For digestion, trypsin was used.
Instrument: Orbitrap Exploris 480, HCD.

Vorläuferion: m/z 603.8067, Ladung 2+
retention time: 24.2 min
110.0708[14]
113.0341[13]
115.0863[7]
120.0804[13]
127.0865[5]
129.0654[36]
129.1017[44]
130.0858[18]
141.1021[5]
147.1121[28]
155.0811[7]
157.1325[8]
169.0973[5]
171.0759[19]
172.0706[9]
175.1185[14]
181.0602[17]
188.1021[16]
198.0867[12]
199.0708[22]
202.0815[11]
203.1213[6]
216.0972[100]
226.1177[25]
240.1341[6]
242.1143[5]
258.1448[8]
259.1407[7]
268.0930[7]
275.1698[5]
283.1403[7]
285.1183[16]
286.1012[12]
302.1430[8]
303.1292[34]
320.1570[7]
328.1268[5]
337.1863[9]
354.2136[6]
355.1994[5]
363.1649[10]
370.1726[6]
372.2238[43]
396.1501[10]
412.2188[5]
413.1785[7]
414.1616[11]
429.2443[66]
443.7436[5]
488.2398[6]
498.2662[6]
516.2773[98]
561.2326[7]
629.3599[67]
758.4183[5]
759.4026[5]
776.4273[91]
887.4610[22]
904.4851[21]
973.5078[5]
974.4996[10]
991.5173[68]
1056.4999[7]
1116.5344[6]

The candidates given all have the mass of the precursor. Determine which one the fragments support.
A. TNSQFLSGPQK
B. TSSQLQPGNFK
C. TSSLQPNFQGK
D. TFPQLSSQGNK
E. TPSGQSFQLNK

Choose A, TNSQFLSGPQK. Matches (b and y ions) = 11 for A, 1 for B, 1 for C, 1 for D and 1 for E.

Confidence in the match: 0.99
Assignments: [(216.0972, "b2+"), (516.2773, "y5+"), (776.4273, "y7+"), (991.5173, "y9+"), (629.3599, "y6+"), (429.2443, "y4+"), (129.1017, "y1-H2O+"), (372.2238, "y3+"), (303.1292, "b3+"), (147.1121, "y1+"), (226.1177, "int PQ"), (887.4610, "y8-NH3+"), (199.0708, "b2-NH3+"), (904.4851, "y8+"), (130.0858, "y1-NH3+"), (285.1183, "b3-H2O+"), (188.1021, "a2+"), (120.0804, "imm. F"), (198.0867, "b2-H2O+"), (286.1012, "b3-NH3+"), (414.1616, "b4-NH3+"), (202.0815, "int NS"), (363.1649, "int SQF"), (974.4996, "y9-NH3+"), (258.1448, "y2-NH3+"), (561.2326, "b5-NH3+"), (413.1785, "b4-H2O+"), (283.1403, "int GPQ"), (155.0811, "int GP"), (370.1726, "int SGPQ"), (354.2136, "y3-H2O+"), (498.2662, "y5-H2O+"), (443.7436, "y8-H2O++"), (973.5078, "y9-H2O+"), (758.4183, "y7-H2O+"), (127.0865, "int GP-CO"), (412.2188, "y4-NH3+"), (275.1698, "y2+"), (242.1143, "int SGP"), (355.1994, "y3-NH3+"), (759.4026, "y7-NH3+")]